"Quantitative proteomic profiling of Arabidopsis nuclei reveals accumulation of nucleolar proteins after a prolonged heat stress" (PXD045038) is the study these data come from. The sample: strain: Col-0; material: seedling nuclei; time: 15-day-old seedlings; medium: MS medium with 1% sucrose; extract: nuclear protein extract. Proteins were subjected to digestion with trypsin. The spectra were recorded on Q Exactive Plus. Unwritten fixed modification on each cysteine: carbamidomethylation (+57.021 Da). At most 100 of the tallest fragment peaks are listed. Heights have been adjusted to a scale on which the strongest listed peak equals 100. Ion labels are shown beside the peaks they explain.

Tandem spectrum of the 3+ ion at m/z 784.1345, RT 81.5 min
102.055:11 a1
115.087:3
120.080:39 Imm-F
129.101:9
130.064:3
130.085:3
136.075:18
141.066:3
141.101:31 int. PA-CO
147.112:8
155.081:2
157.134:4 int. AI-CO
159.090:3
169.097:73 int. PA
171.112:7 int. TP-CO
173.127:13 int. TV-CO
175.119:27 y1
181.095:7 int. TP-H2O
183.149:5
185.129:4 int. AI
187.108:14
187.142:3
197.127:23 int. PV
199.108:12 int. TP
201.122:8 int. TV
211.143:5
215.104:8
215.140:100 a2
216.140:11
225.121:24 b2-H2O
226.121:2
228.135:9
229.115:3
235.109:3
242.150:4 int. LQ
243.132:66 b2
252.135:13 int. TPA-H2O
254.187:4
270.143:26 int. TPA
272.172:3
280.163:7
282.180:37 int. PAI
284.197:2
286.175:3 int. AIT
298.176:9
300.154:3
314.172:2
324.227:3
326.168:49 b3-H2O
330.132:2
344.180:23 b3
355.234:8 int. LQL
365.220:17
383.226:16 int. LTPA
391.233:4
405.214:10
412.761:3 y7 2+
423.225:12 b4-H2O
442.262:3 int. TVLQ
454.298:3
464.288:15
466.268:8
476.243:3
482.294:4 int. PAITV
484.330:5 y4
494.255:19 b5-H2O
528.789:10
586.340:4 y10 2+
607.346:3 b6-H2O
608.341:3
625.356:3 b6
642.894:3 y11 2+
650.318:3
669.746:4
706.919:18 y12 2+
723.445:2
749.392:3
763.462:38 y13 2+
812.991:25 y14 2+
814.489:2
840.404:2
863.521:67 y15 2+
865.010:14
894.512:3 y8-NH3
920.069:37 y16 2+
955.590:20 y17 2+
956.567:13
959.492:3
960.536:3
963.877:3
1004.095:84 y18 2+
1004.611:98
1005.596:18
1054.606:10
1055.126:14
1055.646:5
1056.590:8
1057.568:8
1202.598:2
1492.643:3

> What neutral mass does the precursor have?
2349.382 Da, i.e. (m/z − 1.00728) × 3.

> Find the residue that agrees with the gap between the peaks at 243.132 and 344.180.
Observed 101.048, residue mass 101.048, matched to threonine (T).

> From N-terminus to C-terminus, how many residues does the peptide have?
Its length is 21 residues.

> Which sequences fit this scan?
ELTPAITVLQLFLSSPRPVLR [firm]

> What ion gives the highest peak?
The signal at m/z 215.140 is annotated a2: the first 2 residues (EL), charge 1+, minus CO.

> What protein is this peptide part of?
Coatomer subunit gamma (At4g34450, Q0WW26), residues 289 to 309.